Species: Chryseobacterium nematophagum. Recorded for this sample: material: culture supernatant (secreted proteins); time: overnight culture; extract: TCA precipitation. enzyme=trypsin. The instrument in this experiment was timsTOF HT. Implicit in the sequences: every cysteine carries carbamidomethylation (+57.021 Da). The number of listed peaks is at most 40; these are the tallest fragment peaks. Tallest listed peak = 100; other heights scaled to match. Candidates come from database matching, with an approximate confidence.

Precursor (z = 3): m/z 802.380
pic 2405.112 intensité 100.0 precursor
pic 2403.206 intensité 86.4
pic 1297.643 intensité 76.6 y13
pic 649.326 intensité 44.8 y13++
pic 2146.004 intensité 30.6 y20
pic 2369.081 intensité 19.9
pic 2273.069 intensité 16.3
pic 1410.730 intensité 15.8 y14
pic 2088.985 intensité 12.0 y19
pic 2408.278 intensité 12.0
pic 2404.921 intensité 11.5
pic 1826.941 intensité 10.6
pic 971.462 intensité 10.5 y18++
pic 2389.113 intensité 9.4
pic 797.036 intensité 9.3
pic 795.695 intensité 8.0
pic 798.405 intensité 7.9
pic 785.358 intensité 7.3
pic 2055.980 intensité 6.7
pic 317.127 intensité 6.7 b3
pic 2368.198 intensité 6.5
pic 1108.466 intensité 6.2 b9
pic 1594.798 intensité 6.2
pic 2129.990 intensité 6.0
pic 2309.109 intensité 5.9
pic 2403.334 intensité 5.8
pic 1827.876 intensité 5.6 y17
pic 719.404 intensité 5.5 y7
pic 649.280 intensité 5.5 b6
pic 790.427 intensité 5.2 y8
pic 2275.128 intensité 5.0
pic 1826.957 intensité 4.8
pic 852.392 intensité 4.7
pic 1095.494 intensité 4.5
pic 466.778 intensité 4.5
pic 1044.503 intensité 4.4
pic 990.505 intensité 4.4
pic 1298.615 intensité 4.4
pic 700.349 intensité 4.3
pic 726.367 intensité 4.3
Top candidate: MQGFNACWIPGTDHASIATEAK
Confidence: 90%
Molecular formula: C104H157N29O33S2 | Calculated mass: 2404.0940 Da | Share of listed intensity explained: 54% | Backbone bonds with an ion: 9 of 21 | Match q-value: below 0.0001 | Protein: Valine--tRNA ligase (valS, A0A3M7L923) | Protein positions: 69-90 | Residues the ladder does not order: M1-Q2, C7-W8, P10-H14, S16-K22